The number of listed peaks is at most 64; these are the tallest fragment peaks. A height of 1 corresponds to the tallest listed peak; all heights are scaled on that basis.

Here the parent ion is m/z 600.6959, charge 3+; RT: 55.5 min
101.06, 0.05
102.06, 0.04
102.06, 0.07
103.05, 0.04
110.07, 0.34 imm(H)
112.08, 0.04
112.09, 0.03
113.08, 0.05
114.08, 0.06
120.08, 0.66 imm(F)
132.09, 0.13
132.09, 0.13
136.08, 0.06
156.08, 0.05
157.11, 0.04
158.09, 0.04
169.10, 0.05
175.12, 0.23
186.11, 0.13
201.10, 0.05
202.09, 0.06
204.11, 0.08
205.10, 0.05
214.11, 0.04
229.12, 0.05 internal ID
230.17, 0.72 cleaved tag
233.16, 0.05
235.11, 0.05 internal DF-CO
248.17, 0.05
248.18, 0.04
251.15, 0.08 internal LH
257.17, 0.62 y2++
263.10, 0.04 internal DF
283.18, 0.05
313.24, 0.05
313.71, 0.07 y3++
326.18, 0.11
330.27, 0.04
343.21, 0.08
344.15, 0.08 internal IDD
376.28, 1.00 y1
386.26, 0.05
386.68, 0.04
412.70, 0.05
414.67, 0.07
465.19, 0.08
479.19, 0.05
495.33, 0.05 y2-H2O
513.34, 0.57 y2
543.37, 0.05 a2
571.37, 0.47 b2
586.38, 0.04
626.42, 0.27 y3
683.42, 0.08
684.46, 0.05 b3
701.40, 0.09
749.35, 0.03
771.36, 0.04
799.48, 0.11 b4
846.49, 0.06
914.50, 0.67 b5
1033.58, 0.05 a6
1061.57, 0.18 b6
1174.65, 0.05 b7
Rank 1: (tmt)-LK(succ)IDDFILHK(tmt) - 90%
Precursor mass error: +3.3 ppm
Bond coverage: 8 of 9
Measured neutral mass: 1799.066 Da
Residues whose order the peaks leave open: L1-K2

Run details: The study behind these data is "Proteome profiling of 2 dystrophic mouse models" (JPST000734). Derived from Mus musculus. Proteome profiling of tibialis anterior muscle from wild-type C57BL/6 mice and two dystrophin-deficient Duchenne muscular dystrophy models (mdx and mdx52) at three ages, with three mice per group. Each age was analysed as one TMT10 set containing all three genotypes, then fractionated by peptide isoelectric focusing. Conditions of this sample: strain: C57BL/6 background; material: tibialis anterior muscle; health: mixed: healthy and Duchenne muscular dystrophy models; time: 16 weeks of age; multiplexed genotypes: wild type, mdx, mdx52 (3 mice each); fraction: IEF fraction 53. Enzyme: trypsin. Run on Q Exactive, fragmented with HCD.